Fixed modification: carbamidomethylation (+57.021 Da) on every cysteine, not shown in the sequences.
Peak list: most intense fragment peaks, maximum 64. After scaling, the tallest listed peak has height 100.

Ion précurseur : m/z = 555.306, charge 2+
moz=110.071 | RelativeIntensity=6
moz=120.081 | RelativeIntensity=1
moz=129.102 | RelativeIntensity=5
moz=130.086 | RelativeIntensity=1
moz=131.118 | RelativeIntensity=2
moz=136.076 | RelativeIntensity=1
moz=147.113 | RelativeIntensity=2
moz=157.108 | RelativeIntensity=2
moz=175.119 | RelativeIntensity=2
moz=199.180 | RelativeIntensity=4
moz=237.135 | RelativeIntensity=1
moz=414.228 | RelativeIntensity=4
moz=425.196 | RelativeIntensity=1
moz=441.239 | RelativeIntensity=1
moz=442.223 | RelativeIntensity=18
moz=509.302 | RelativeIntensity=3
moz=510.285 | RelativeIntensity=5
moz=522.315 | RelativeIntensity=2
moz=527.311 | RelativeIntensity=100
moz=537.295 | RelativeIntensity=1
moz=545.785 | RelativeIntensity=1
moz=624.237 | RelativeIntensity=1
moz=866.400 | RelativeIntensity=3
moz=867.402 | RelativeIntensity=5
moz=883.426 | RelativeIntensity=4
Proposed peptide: LIDENHGAIK
Reliability: 40%
Other contenders: something else - 60%
Observed mass: 1108.597 Da
Peak assignments:
* 110.071 = imm H
* 129.102 = y1-H2O
* 130.086 = y1-NH3
* 147.113 = y1
* 199.180 = a2
* 442.223 = y8(2+)
* 866.400 = y8-NH3
* 883.426 = y8

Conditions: For digestion, trypsin was used. For these measurements the instrument was Orbitrap Exploris 480 and fragmentation was done by HCD.